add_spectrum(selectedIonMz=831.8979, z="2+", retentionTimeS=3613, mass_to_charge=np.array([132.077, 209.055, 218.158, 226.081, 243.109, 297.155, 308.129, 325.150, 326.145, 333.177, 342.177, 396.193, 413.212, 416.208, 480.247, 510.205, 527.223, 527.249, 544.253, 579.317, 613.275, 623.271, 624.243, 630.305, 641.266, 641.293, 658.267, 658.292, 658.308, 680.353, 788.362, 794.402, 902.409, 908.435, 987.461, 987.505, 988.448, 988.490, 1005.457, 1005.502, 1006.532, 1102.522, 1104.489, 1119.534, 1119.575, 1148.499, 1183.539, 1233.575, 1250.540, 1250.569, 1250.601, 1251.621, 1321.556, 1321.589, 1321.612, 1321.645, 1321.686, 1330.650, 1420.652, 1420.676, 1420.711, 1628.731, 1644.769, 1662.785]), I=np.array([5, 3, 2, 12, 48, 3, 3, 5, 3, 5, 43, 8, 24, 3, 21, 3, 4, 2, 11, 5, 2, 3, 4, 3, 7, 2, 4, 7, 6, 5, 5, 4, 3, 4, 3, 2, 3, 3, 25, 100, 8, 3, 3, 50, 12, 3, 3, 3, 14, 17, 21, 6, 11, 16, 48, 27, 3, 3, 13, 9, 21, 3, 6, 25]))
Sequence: NQVAMNPNNTVFDAK (99%)
Molecular formula: C70H111N21O24S | Share of listed intensity explained: 65% | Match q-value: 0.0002 | Protein match: Heat shock protein 70 (HSP70, B1NI98) | Location: 54-68 | Organism: Fasciola hepatica
Fragment annotation: 333.177 -> y3, 480.247 -> y4, 579.317 -> y5, 680.353 -> y6, 794.402 -> y7, 908.435 -> y8, 1005.502 -> y9, 1119.534 -> y10, 1250.569 -> y11, 1321.612 -> y12, 1420.676 -> y13, 243.109 -> b2, 342.177 -> b3, 413.212 -> b4, 544.253 -> b5, 658.292 -> b6, 1183.539 -> b11, 987.505 -> y9-H2O, 988.490 -> y9-NH3, 1102.522 -> y10-NH3, 1233.575 -> y11-NH3, 226.081 -> b2-NH3, 325.150 -> b3-NH3, 396.193 -> b4-NH3, 527.223 -> b5-NH3, 641.266 -> b6-NH3, 1662.785 -> prec, 326.145 -> int. NPN

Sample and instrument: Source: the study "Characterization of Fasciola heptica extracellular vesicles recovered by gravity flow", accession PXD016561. The material is from Fasciola hepatica. Extracellular vesicles from 5 h adult worm excretory-secretory culture, concentrated by gravity flow dialysis (1000 kDa) and 0.2 µm filtered; in-solution trypsin digestion, C18 stage tip, nanoLC-ESI-MS/MS on Orbitrap Fusion, Mascot/Scaffold search. The sample: material: extracellular vesicles from excretory-secretory products; time: adult stage, 5 h culture; extract: gravity flow dialysis isolation. Proteins were digested with trypsin.